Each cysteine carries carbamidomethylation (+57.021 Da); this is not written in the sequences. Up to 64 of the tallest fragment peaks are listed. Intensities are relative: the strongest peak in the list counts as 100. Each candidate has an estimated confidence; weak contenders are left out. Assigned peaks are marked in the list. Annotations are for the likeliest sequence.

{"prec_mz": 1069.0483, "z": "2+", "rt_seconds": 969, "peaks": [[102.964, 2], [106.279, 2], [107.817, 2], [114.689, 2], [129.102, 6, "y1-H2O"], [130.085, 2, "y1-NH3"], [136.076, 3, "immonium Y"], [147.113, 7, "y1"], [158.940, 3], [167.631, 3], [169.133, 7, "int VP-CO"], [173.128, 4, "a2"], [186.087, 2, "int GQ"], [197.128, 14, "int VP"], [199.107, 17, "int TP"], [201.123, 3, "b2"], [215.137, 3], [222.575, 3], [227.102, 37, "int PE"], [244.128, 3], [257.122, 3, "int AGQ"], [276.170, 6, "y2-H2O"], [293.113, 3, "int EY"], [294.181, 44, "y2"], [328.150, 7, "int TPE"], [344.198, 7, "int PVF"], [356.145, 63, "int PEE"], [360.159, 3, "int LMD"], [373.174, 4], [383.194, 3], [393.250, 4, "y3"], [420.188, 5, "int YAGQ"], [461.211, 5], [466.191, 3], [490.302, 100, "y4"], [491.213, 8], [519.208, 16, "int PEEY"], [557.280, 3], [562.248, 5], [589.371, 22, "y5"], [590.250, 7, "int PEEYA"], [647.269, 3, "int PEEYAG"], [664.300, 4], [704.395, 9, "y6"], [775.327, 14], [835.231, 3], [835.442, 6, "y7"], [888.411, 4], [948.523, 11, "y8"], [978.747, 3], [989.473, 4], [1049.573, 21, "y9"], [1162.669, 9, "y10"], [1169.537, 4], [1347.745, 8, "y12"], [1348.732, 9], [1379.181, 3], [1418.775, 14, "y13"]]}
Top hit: VTPEEYAGQITLMDVPVFK
Conf.: 99%
Could also be: none close
Error: +0.4 ppm | Backbone bonds with an ion: 13 of 18 | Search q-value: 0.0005 | Measured neutral mass: 2136.082 Da

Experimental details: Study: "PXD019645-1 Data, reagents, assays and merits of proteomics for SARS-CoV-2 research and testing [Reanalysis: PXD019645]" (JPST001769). For digestion, trypsin was used. Acquired on Orbitrap Fusion Lumos.